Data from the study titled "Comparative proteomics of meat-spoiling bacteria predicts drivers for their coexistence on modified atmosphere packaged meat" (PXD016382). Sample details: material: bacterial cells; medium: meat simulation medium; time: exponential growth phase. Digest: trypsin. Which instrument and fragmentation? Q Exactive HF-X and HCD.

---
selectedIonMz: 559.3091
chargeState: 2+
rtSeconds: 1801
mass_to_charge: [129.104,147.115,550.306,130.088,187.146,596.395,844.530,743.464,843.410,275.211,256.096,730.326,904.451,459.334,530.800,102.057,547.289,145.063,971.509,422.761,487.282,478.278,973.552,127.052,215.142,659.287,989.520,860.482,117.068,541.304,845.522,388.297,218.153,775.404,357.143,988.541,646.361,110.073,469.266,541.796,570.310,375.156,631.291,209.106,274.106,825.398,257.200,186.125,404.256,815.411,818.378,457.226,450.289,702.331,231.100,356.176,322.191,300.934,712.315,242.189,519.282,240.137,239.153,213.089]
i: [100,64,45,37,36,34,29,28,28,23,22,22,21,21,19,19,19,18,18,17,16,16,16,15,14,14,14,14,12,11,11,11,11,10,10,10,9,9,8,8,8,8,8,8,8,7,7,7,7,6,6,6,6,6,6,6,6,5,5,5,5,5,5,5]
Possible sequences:
  GSETFHALKK: 0.99
Chemical formula: C50H80N14O15; Calculated mass: 1116.5928 Da; Mass error: +9.7 ppm; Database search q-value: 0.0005; Neutral mass: 1116.604 Da
Peak identities: 102.06: imm E; 110.07: imm H; 117.07: a2; 127.05: b2-H2O; 129.10: y1-H2O; 130.09: y1-NH3; 145.06: b2; 147.12: y1; 209.11: internal HA; 213.09: internal ET-H2O; 231.10: internal ET; 242.19: internal LK; 256.10: b3-H2O; 257.20: y2-H2O; 274.11: b3; 275.21: y2; 322.19: internal HAL; 356.18: internal FHA; 357.14: b4-H2O; 375.16: b4; 388.30: y3; 422.76: y7^2; 450.29: internal HALK; 457.23: internal TFHA; 459.33: y4; 478.28: y8-H2O^2; 487.28: y8^2; 530.80: y9^2; 550.31: precursor-H2O^2; 596.40: y5; 631.29: a6; 659.29: b6; 702.33: a7; 712.32: b7-H2O; 730.33: b7; 743.46: y6; 815.41: a8; 825.40: b8-H2O; 843.41: b8; 971.51: b9; 973.55: y8